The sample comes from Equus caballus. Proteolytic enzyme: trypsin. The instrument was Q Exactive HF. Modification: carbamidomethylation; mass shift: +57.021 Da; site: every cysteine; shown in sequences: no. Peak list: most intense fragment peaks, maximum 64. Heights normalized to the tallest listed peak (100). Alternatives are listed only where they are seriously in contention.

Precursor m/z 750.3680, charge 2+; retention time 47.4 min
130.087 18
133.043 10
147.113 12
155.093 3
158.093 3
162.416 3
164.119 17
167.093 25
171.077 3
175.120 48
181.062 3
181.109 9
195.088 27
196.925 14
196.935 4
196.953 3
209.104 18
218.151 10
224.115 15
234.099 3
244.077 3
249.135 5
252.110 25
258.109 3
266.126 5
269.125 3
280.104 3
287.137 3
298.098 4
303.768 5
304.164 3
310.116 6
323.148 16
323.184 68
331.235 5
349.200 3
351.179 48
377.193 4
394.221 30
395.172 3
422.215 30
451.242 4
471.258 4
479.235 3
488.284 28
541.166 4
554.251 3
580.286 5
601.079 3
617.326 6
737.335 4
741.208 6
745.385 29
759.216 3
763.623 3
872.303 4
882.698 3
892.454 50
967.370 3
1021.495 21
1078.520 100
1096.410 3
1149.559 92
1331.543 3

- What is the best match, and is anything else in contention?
  VGGHAGEFGAEALER (prob. 99%)

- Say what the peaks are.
  y1-NH3	158.093
internal GH-CO	167.093
y1	175.120
internal HA-CO	181.109
internal GH	195.088
internal HA	209.104
internal GGH	252.110
internal AGE	258.109
internal GHA	266.126
y2-NH3	287.137
y2	304.164
internal GGHA	323.148
a4	323.184
b4	351.179
a5	394.221
b5	422.215
a6	451.242
y4-NH3	471.258
b6	479.235
y4	488.284
y5	617.326
b8-H2O	737.335
y7	745.385
y8	892.454
y9	1021.495
y10	1078.520
y11	1149.559